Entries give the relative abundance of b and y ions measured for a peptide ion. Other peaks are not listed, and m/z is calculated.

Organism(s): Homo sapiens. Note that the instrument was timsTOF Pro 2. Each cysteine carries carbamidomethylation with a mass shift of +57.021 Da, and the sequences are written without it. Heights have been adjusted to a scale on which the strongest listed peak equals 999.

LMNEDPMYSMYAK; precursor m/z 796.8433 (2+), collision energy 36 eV
218.150(134) y2
245.132(300) b2
359.175(412) b3
381.213(211) y3
488.217(412) b4
512.254(340) y4
599.286(237) y5
603.244(735) b5
700.297(237) b6
762.349(193) y6
831.338(251) b7
893.390(260) y7
990.442(999) y8
994.401(107) b8
1081.433(220) b9
1105.469(381) y9
1212.473(107) b10
1234.512(309) y10
1348.555(435) y11
1375.537(246) b11
1479.595(166) y12

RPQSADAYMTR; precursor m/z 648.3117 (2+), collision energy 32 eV
469.252(796) b4
641.308(999) y5
655.316(203) b6
726.353(779) b7
827.372(406) y7
914.404(830) y8
1020.457(660) b9
1042.462(796) y9
1121.504(728) b10

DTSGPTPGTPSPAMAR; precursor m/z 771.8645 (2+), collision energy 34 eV
361.135(325) b4
458.188(392) b5
545.286(245) y5
559.236(999) b6
656.289(288) b7
713.310(306) b8
729.371(545) y7
814.358(852) b9
830.419(539) y8
887.440(643) y9
911.411(129) b10
984.493(705) y10
998.443(319) b11
1085.541(74) y11
1182.594(141) y12
1239.615(313) y13
1297.573(288) b14

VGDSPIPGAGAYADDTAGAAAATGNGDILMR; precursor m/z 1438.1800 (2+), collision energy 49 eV
532.328(999) y4
569.293(539) b6
723.367(899) b8
851.426(480) b10
976.488(759) y9
1047.525(999) y10
1386.617(599) b15
1489.743(260) y16

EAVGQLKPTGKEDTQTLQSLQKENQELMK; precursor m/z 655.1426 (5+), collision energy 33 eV
201.087(166) b2
278.153(469) y2
357.177(204) b4
391.237(250) y3
485.235(265) b5
510.263(519) y8(2+)
520.280(166) y4
555.319(178) b11(2+)
574.292(231) y9(2+)
598.320(148) b6
630.834(216) y10(2+)
648.339(204) y5
674.350(999) y11(2+)
677.354(185) b13(2+)
726.414(208) b7
727.878(314) b14(2+)
738.380(942) y12(2+)
762.381(201) y6
794.922(435) y13(2+)
842.431(246) b16(2+)
845.446(242) y14(2+)
891.424(325) y7
898.973(307) b17(2+)
924.515(91) b9
1017.512(356) y17(2+)
1019.519(87) y8
1063.060(174) b20(2+)
1082.034(170) y18(2+)
1147.578(106) y9
1174.592(227) y20(2+)
1260.662(261) y10
1273.642(83) y22(2+)
1347.694(49) y11
1588.836(208) y13

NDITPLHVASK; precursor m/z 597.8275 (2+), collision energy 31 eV
230.077(195) b2
234.145(171) y2
305.182(247) y3
343.161(268) b3
404.250(135) y4
444.209(401) b4
541.262(145) b5
541.309(230) y5
654.393(147) y6
751.446(999) y7
791.405(133) b7
852.494(963) y8
890.473(83) b8
961.510(133) b9
965.578(209) y9
1048.542(95) b10
1080.605(121) y10

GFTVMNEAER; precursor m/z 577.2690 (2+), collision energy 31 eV
205.097(108) b2
304.162(146) y2
306.145(259) b3
375.199(134) y3
405.213(130) b4
504.241(142) y4
536.254(114) b5
618.284(207) y5
650.297(175) b6
749.325(999) y6
779.339(50) b7
848.393(341) y7
850.376(96) b8
949.441(281) y8

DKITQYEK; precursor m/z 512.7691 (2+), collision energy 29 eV
244.129(246) b2
357.213(327) b3
439.219(192) y3
458.261(30) b4
567.277(79) y4
586.320(54) b5
668.325(747) y5
749.383(159) b6
781.409(999) y6
878.425(127) b7
909.504(73) y7

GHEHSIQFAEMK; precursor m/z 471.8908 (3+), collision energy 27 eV
278.153(631) y2
324.130(191) b3
331.156(500) b6(2+)
395.186(782) b7(2+)
407.196(572) y3
461.189(177) b4
468.720(631) b8(2+)
478.233(868) y4
504.238(500) b9(2+)
545.771(427) y9(2+)
548.221(999) b5
610.292(408) y10(2+)
625.301(907) y5
634.280(421) b11(2+)
661.305(85) b6
753.360(585) y6
789.364(782) b7
936.432(217) b8
953.476(72) y8
1007.469(263) b9
1136.512(158) b10

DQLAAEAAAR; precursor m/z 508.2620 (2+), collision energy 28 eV
244.093(189) b2
317.193(41) y3
357.177(291) b3
388.230(145) y4
428.214(114) b4
499.251(159) b5
517.273(157) y5
588.310(566) y6
628.294(187) b6
659.347(999) y7
699.331(183) b7
772.431(458) y8